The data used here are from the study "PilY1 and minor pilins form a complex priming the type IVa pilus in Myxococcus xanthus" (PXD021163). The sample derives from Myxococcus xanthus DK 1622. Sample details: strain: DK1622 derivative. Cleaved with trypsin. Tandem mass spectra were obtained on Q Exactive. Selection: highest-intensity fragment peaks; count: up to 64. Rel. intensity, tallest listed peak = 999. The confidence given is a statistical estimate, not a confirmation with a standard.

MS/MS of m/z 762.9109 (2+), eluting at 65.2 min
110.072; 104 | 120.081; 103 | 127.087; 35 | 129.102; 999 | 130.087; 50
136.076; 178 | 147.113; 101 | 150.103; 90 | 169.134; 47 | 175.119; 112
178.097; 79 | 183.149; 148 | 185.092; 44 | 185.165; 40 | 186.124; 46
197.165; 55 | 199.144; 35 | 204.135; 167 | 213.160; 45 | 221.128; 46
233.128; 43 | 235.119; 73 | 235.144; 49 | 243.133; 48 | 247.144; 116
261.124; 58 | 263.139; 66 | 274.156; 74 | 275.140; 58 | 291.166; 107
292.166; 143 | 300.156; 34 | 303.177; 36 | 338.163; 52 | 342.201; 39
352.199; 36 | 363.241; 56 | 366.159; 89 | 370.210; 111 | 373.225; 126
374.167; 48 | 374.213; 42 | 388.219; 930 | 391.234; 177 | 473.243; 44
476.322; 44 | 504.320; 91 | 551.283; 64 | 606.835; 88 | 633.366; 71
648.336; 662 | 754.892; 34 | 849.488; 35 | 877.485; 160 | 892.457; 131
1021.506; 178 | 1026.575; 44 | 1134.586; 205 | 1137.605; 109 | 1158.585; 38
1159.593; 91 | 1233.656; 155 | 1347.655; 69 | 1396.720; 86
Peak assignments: 147.113 [y1+]; 204.135 [y2+]; 291.166 [y3+]; 388.219 [y4+]; 551.283 [y5+]; 648.336 [y6+]; 892.457 [y8+]; 1021.506 [y9+]; 1134.586 [y10+]; 1233.656 [y11+]; 1396.720 [y12+]; 292.166 [b2+]; 391.234 [b3+]; 504.320 [b4+]; 633.366 [b5+]; 877.485 [b7+]; 1137.605 [b9+]; 129.102 [y1-H2O+]; 130.087 [y1-NH3+]; 186.124 [y2-H2O+]; 370.210 [y4-H2O+]; 274.156 [b2-H2O+]; 275.140 [b2-NH3+]; 373.225 [b3-H2O+]; 363.241 [a3+]; 476.322 [a4+]; 849.488 [a7+]; 185.092 [internal PS]; 185.165 [internal VL-CO]; 213.160 [internal VL]; 233.128 [internal PY-CO]; 235.144 [internal YV-CO]; 243.133 [internal LE]; 261.124 [internal PY]; 263.139 [internal YV]; 342.201 [internal VLE]; 473.243 [internal VLEM]; 136.076 [Y immonium]
Peptide: KYVLEMLPYPSGK - 99%
Modified residues: none
Monoisotopic mass: 1523.8058 Da
Precursor error: +1.0 ppm
Backbone bonds with an ion: 11 of 12
Source protein: Leucine--tRNA ligase (leuS, Q1D366)
Position in protein: 35-47
Protein's organism: Myxococcus xanthus
Precursor neutral mass: 1523.807 Da